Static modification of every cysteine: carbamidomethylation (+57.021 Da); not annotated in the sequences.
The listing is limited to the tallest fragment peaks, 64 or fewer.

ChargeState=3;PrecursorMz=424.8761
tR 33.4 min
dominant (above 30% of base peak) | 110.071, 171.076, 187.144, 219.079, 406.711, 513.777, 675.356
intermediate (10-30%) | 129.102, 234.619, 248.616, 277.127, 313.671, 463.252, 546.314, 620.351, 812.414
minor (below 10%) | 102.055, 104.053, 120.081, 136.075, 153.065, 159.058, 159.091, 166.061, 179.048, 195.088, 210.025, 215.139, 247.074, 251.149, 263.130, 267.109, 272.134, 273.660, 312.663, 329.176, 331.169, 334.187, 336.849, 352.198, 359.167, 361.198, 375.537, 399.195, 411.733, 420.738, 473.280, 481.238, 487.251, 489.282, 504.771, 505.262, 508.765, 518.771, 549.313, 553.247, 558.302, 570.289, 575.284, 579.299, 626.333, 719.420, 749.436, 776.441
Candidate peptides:
* DMTIHEGKRW (99%)
Modifications: none; Elemental formula: C55H85N17O16S; Theoretical neutral mass: 1271.6081 Da; Error: -1.3 ppm; Explained intensity: 60%; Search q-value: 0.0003; Protein match: Choline dehydrogenase, mitochondrial (CHDH, Q8NE62); Neutral mass: 1271.606 Da; Termini: one end was not made by the enzyme; Order not shown by the fragments: G7-K8, R9-W10
Fragment matches:
102.055: immonium E
104.053: immonium M
110.071: immonium H
159.091: immonium W
187.144: internal-TI-CO
215.139: internal-TI
219.079: a2+
247.074: b2+
251.149: internal-IH
267.109: internal-HE
273.660: y4++
329.176: y5-H2O++
334.187: internal-TIH-H2O
352.198: internal-TIH
361.198: y2+
406.711: y6++
463.252: y7++
481.238: internal-TIHE
504.771: y8-H2O++
505.262: y8-NH3++
513.777: y8++
546.314: y4+
570.289: y9-H2O++
579.299: y9++
675.356: y5+
812.414: y6+

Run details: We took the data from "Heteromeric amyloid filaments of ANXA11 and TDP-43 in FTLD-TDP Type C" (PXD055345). The biological source of the sample is Homo sapiens. Sample details: material: prefrontal cortex, sarkosyl-insoluble filament extract; clinical group: FTLD-TDP type C; extract: sarkosyl-insoluble, chymotrypsin digest; fraction: 2. Proteolytic enzyme: chymotrypsin. Spectra were acquired by HCD fragmentation; the instrument was Q Exactive Plus.